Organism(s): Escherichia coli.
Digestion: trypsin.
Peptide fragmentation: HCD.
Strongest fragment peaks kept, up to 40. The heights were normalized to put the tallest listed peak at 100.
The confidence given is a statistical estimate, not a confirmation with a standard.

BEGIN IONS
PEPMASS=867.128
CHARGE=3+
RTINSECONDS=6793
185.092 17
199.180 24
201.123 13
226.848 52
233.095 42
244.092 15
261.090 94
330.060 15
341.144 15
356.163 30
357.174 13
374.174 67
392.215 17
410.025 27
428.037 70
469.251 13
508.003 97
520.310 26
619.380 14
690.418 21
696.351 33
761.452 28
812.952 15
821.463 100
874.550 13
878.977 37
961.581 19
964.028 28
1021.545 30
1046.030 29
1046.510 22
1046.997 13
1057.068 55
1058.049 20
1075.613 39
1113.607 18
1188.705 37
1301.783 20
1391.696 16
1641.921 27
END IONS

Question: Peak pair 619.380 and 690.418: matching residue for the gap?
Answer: A gap of 71.038 fits alanine (A), residue mass 71.037.

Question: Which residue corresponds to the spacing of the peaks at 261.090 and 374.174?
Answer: Taking the difference yields 113.084, in agreement with leucine or isoleucine (L/I), residue mass 113.084.

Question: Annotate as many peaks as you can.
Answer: 392.215 y4+, 520.310 y5+ +K, 619.380 y6+ +V, 690.418 y7+ +A, 761.452 y8+ +A, 961.581 y10+ +SL, 1075.613 y11+ +N, 1188.705 y12+ +L, 1301.783 y13+ +L, 1641.921 y16+ +PNE, 821.463 y16++, 878.977 y17++ +D, 964.028 y19++ +GI, 1021.545 y20++ +D, 1057.068 y21++ +A, 1113.607 y22++ +I, 261.090 b2+ +EM, 374.174 b3+ +L, 812.952 y16-NH3++, 356.163 b3-H2O+, 469.251 b4-H2O+, 233.095 a2+, 201.123 internal-SL, 244.092 internal-NE, 341.144 internal-PNE

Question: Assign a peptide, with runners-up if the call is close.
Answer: EMLIADGIDPNELLNSLAAVKSGTK
Assignment confidence: 99%

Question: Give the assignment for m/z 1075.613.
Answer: At m/z 1075.613: y11+, corresponding to the last 11 residues (NSLAAVKSGTK), charge 1+.

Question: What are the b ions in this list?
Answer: b2 and b3.

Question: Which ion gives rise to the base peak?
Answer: The ion y16++ gives the peak at m/z 821.463; it corresponds to the last 16 residues (PNELLNSLAAVKSGTK), charge 2+.